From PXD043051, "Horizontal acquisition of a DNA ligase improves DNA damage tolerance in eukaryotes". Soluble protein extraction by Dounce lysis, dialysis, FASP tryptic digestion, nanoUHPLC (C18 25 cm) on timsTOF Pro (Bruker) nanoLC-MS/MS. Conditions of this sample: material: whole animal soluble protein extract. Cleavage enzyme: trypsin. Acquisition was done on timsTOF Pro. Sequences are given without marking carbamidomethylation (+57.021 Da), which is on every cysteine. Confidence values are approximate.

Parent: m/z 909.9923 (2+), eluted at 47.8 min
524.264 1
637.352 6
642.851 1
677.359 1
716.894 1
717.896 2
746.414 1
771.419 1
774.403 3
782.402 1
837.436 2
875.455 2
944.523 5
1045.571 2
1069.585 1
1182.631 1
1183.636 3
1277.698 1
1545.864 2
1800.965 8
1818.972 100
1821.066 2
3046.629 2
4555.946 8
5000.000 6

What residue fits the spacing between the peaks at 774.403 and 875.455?
Taking the difference yields 101.052, in agreement with threonine (T), residue mass 101.048.

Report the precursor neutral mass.
1817.970 Da, i.e. (m/z − 1.00728) × 2.

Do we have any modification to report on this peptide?
No modifications to list.

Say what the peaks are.
ion	m/z
b4+	524.26
b5+	637.35
b12++	642.85
y7+	677.36
y14++	716.89
a6+	746.41
b15++	771.42
b6+	774.40
b7+	875.46
y10+	944.52
y11+	1045.57
y12+	1182.63
y13-H2O+	1277.70
y15+	1545.86
precursor+	1818.97

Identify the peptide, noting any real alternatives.
1. CIIHLHTPAVAAVSAMK, probability 0.99

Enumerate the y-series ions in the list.
y7, y10, y11, y12, y14 and y15.